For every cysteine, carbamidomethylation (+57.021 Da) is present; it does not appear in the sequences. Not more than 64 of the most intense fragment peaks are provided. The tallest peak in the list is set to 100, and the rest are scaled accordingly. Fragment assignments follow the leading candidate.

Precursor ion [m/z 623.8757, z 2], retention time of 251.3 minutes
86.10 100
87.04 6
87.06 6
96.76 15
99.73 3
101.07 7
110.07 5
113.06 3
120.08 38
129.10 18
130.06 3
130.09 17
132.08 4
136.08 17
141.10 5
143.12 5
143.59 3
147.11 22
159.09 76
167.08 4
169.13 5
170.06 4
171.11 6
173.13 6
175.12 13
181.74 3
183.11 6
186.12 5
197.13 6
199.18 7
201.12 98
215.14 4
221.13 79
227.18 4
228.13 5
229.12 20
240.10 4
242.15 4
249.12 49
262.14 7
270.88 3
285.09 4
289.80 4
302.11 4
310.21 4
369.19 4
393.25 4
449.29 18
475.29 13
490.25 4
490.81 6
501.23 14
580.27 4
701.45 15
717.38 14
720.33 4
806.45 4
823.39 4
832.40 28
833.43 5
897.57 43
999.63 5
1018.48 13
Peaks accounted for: y1 +K = 147.11, y5 = 475.29, y7 +LL = 701.45, y9 +PV = 897.57, y9^2+ = 449.29, b2 +TF = 249.12, y1-H2O = 129.10, y1-NH3 = 130.09, y10-H2O^2+ = 490.81, a2 = 221.13, internal LG-CO = 143.12, internal PV-CO = 169.13, internal LG = 171.11, internal PV = 197.13, internal LL-CO = 199.18, internal LL = 227.18, internal PVL = 310.21, imm(L/I) = 86.10, imm(F) = 120.08
Sequence: TFTPVLLGSALK
Estimated probability: 0.90
Formula: C59H99N13O16
Matched intensity: 50%
Backbone bonds with an ion: 5 of 11
Precursor neutral mass: 1245.737 Da
Residues whose order the peaks leave open: T1-F2, P4-V5, G8-L11
Likely also present: DLWDLNEVDK [z=2] - b2 = 229.12, y2 = 262.14, y4 = 490.25, y6 = 717.38, y7 = 832.40, y8 = 1018.48

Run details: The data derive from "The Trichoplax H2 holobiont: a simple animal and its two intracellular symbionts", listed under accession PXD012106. Organism of origin: Trichoplax sp. H2. The sample: material: whole animals. Protein digestion was performed with trypsin. The instrument in this experiment was Q Exactive; ions were fragmented by HCD.